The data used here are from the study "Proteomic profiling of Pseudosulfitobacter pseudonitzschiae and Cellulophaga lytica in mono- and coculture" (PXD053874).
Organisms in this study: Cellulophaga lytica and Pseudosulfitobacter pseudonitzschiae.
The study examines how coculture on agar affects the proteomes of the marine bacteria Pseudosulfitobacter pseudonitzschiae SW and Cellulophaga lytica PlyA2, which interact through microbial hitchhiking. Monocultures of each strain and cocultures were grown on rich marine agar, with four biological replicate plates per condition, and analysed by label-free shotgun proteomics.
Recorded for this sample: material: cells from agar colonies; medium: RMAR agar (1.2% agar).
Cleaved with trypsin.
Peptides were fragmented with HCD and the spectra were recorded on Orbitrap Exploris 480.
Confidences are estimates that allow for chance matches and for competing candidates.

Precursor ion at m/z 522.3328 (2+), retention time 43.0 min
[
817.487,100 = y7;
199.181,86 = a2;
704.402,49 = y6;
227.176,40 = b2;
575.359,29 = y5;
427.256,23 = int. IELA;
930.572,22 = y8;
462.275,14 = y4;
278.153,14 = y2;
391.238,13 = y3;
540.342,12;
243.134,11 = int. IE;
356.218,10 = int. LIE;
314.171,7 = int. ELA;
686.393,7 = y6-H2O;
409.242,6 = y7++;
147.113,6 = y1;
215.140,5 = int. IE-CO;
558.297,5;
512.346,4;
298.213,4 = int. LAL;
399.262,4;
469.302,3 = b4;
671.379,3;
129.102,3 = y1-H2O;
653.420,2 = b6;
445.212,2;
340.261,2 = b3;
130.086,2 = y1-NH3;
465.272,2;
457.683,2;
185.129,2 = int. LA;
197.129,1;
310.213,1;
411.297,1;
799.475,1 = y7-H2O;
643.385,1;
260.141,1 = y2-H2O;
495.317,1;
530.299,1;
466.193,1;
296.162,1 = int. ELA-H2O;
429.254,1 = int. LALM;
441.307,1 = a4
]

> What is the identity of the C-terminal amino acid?
The residue is lysine (K).

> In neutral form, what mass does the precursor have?
1042.651 Da; that is (m/z − 1.00728) times 2.

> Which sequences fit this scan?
{"LLIELALMK": "99%"}